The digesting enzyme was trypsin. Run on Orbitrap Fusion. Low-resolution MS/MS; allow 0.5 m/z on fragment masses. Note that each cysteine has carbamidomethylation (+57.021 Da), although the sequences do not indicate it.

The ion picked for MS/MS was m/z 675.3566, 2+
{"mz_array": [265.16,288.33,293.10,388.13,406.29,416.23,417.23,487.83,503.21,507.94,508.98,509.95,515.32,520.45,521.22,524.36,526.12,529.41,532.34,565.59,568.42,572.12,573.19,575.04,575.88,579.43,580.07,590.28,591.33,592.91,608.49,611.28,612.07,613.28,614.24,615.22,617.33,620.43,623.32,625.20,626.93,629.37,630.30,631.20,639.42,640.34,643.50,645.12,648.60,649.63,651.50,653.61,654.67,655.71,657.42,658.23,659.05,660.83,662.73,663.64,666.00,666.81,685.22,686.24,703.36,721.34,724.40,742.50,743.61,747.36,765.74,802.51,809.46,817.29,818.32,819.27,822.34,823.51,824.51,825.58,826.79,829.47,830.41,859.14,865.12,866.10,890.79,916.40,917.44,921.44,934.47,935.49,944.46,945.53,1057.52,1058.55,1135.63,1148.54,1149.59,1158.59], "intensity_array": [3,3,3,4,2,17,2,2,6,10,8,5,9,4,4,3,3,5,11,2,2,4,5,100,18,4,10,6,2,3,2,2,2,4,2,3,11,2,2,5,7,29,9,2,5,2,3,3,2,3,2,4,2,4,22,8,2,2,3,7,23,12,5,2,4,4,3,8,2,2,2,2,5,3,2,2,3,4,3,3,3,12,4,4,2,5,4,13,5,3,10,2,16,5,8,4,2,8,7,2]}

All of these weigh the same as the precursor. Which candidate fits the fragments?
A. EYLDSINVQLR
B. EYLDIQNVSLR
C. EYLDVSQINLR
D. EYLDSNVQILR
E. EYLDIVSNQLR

Option A.

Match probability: 99%
Annotated peaks:
y5	629.37
y3	416.23
y8	944.46
b8-H2O	916.40
y7	829.47
b8	934.47
y4	515.32
y5+i	630.30
y9	1057.52
y6	742.50
b5-H2O	590.28
b4-H2O	503.21
y8+i	945.53
y7+i	830.41
b6-H2O	703.36
b6	721.34
y9+i	1058.55
b4	521.22
b3-H2O	388.13
a2	265.16
y2	288.33
b2	293.10
b7-H2O	817.29
y3+i	417.23
y6+i	743.61
b8+i	935.49
b5-H2O+i	591.33
b10-NH3	1158.59